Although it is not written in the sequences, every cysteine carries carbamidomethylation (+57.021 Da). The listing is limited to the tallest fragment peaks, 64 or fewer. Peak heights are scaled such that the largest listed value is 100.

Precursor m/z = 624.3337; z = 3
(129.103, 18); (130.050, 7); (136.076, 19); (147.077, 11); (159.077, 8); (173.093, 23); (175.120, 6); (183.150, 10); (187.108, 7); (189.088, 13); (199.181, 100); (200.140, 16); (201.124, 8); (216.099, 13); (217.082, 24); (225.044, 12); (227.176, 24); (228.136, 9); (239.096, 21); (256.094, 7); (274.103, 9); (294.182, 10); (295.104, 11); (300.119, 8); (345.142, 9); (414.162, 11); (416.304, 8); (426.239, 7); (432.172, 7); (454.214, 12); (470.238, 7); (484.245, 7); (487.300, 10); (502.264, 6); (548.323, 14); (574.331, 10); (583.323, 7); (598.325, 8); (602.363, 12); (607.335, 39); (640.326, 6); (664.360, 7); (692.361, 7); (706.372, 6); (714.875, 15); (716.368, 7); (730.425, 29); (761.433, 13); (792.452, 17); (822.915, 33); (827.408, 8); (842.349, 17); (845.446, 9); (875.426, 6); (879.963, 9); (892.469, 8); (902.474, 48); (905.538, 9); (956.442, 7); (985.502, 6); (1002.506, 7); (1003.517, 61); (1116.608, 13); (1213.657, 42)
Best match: LLSETNPLTGDQGEIRK
Estimated confidence: 0.99
Molecular formula: C79H135N23O29 | Calculated mass: 1869.9796 Da | Share of listed intensity explained: 65% | Bonds covered: 11 of 16 | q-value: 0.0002 | Order not fixed by the main ion series: S3-E4, G13-E14, I15-K17
What each peak is: y3 +IRK = 416.30; y5 +GE = 602.36; y6 +Q = 730.43; y7 +D = 845.45; y8 +G = 902.47; y9 +T = 1003.52; y9++ = 502.26; y10 +L = 1116.61; y11 +P = 1213.66; y11++ = 607.34; y12++ +N = 664.36; y13++ +T = 714.88; y15++ +SE = 822.92; b2 +LL = 227.18; y1-H2O = 129.10; y3-NH3++ = 200.14; y9-H2O = 985.50; y11-H2O++ = 598.33; y13-NH3++ = 706.37; b6-H2O = 640.33; a2 = 199.18; int(TG) = 159.08; int(SE-CO) = 189.09; int(LS) = 201.12; int(TN) = 216.10; int(SE) = 217.08; int(TGD-H2O) = 256.09; int(TGD) = 274.10; int(ETN) = 345.14; int(TNPL) = 426.24; int(SETN) = 432.17; int(PLTGD) = 484.25

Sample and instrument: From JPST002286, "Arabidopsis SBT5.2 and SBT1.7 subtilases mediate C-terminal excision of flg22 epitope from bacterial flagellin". Enzymatic digestion was performed using trypsin. Acquisition details: instrument Q Exactive, fragmentation HCD.